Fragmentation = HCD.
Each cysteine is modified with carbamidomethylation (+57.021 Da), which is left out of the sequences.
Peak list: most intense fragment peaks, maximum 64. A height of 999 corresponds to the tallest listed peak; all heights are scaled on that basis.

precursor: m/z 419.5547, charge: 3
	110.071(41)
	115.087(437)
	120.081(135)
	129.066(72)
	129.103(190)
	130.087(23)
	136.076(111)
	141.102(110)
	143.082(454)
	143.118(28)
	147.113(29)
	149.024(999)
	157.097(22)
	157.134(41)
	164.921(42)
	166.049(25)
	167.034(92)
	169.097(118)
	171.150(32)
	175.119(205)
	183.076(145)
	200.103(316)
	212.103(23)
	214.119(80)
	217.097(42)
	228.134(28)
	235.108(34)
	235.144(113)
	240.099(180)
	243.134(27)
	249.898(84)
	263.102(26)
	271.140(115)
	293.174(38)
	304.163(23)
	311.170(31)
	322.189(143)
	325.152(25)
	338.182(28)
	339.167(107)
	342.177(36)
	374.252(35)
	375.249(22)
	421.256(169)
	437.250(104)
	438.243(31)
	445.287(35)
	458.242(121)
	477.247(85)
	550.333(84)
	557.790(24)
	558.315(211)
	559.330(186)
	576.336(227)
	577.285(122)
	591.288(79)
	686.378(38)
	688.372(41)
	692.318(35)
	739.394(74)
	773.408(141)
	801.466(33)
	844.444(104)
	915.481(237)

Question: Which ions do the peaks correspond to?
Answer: 143.082 is b2+ | 115.087 is a2+ | 915.481 is y8+ | 558.315 is y4+ | 175.119 is y1+ | 421.256 is y3+ | 322.189 is y2+ | 773.408 is y6+ | 120.081 is F immonium | 458.242 is y8++ | 271.140 is int. AAQ | 844.444 is y7+ | 214.119 is b3+ | 110.071 is H immonium | 686.378 is y5+ | 342.177 is b4+ | 325.152 is b4-NH3+ | 557.790 is y10++

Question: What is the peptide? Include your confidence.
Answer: {"AAAQAASQHVFR": "almost certain"}

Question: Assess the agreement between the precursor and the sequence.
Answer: The theoretical value, m/z 419.5547, yields a relative error of +0.1 ppm.